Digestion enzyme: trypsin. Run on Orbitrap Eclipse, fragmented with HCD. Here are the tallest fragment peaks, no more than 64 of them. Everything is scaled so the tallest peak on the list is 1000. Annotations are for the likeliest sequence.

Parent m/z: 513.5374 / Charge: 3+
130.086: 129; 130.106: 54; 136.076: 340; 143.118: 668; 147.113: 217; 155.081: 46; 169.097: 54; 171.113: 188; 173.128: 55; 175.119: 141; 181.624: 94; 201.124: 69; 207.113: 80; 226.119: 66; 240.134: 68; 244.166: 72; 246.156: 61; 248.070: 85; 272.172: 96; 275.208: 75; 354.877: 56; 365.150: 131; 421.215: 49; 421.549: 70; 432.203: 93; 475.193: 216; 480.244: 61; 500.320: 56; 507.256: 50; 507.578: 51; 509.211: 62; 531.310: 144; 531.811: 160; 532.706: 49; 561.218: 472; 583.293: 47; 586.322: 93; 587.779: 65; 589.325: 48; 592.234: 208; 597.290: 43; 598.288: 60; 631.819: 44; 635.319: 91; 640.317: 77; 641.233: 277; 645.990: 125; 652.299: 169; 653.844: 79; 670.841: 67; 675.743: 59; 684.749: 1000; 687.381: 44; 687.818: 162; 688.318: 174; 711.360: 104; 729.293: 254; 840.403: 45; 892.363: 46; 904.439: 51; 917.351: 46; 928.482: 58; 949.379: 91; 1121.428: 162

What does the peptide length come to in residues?
Number of residues: 13.

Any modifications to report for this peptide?
Yes, the peptide carries carbamidomethylation on C4, carbamidomethylation on C10 and carbamidomethylation on C11.

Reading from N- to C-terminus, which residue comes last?
R = arginine.

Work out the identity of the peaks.
136.076  immonium Y
143.118  a2
171.113  b2
173.128  internal-IS-CO
175.119  y1
201.124  internal-IS
240.134  b3-H2O
248.070  internal-SC(+57.02)
272.172  y2
365.150  y5++
432.203  y3
475.193  b5
532.706  y8++
561.218  y9++
592.234  y4
641.233  y10++
675.743  y11-H2O++
684.749  y11++
729.293  y5
892.363  y6
949.379  y7
1121.428  y9

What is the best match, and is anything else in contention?
GISC(+57.02)GDGYHC(+57.02)C(+57.02)PR - 99%